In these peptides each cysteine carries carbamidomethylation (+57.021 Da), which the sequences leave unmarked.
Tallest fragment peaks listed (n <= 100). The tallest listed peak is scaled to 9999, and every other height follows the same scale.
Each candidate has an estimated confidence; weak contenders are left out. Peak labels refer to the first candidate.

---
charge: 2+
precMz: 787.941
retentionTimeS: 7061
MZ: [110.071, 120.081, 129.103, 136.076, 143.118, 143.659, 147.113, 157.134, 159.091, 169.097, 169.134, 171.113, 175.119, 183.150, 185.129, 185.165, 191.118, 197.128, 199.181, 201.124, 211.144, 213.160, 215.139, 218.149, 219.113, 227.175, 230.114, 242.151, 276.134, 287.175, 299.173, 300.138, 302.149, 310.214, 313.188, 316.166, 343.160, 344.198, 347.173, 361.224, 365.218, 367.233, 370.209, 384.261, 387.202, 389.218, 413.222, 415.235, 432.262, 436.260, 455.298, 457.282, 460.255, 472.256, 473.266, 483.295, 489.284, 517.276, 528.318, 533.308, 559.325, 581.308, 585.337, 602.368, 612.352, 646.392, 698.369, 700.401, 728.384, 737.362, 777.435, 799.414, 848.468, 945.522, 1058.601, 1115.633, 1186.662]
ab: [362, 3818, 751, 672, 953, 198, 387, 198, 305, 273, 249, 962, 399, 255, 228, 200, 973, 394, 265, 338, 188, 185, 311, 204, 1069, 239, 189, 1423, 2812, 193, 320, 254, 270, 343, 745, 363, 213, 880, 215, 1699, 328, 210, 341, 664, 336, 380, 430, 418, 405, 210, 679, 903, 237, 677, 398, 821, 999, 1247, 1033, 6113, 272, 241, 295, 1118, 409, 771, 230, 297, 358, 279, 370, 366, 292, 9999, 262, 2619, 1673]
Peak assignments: 147.113 y1 +K, 218.149 y2 +A, 365.218 y3 +F, 436.260 y4 +A, 533.308 y5 +P, 646.392 y6 +L, 777.435 y7 +M, 848.468 y8 +A, 945.522 y9 +P, 473.266 y9(2+), 1058.601 y10 +L, 1115.633 y11 +G, 1186.662 y12 +A, 219.113 b2 +FA, 276.134 b3 +G, 389.218 b4 +L, 460.255 b5 +A, 517.276 b6 +G, 129.103 y1-18, 201.124 y2-17, 612.352 b7-18, 191.118 a2, 361.224 a4, 432.262 a5, 489.284 a6, 143.118 GL-28 internal, 157.134 LA-28 internal, 169.097 PA internal, 171.113 GL internal, 183.150 LP-28 internal, 185.129 LA internal, 211.144 LP internal, 242.151 AGL internal, 299.173 GLAG internal, 300.138 PAM internal, 313.188 AGLA internal, 316.166 PAF internal, 387.202 PAFA internal, 413.222 LPAM internal, 581.308 PAMLPA internal, 120.081 imm F
Suggested sequence: FAGLAGLPAMLPAFAK (firm, 99%)
Elemental formula: C76H119N17O17S; Theoretical neutral mass: 1573.8691 Da; Backbone bonds with an ion: 14 of 15; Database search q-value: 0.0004; Residues whose order the peaks leave open: F1-A2

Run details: The sample under study is from Methylocystis hydrogenophila. The study tests whether the type IIa methanotroph Methylocystis sp. strain SC2 can use hydrogen together with methane to raise biomass and protein yield. Cultures were grown at different CH4/O2 ratios with or without added H2, and their proteomes were compared by label-free proteomics. Sample details: strain: SC2; material: cells. The proteins had been digested by trypsin. Measured on Q Exactive.